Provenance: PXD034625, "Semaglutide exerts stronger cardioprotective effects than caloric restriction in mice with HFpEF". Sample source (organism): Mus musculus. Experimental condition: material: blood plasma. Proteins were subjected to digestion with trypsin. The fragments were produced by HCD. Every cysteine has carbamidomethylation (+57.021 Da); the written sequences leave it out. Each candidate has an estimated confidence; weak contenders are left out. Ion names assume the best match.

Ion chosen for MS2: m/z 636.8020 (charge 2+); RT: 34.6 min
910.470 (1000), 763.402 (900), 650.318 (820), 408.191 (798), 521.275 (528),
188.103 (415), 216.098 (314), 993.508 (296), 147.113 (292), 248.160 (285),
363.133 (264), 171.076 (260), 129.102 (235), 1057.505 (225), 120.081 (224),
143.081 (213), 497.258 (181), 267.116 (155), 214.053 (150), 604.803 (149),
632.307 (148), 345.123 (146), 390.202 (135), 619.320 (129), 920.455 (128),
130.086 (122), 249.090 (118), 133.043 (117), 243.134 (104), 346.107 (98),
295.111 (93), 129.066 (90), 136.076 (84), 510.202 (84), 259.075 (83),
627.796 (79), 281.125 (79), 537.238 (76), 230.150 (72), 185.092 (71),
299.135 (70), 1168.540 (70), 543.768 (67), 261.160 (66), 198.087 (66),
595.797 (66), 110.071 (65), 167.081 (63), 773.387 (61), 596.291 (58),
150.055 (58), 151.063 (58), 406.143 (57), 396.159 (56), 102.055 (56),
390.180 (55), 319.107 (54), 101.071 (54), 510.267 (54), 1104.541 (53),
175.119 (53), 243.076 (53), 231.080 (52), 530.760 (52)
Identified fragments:
- 147.113: y1+
- 248.160: y2+
- 408.191: y3+
- 521.275: y4+
- 650.318: y5+
- 763.402: y6+
- 910.470: y7+
- 1057.505: y8+
- 216.098: b2+
- 363.133: b3+
- 510.202: b4+
- 129.102: y1-H2O+
- 130.086: y1-NH3+
- 230.150: y2-H2O+
- 390.180: y3-H2O+
- 632.307: y5-H2O+
- 993.508: y8-CH4SO+
- 198.087: b2-H2O+
- 299.135: b3-CH4SO+
- 345.123: b3-H2O+
- 346.107: b3-NH3+
- 188.103: a2+
- 604.803: p-CH4SO++
- 627.796: p-H2O++
- 231.080: int(TM[Oxidation]-H2O)
- 243.134: int(LE)
- 249.090: int(TM[Oxidation])
- 261.160: int(FL)
- 267.116: int(M[Oxidation]F-CO)
- 295.111: int(M[Oxidation]F)
- 390.202: int(FLE)
- 396.159: int(TM[Oxidation]F)
- 537.238: int(M[Oxidation]FLE)
- 102.055: imm E
- 120.081: imm F
- 133.043: imm C(cam)
Proposed sequence: NTM[Oxidation]FLEICTK [0.99]
Chemical formula: C54H89N13O18S2 | Error: +0.4 ppm | From protein: Complement C3 (C3, P01027) | Organism: Mus musculus | Precursor neutral mass: 1271.589 Da | Order not fixed by the main ion series: N1-T2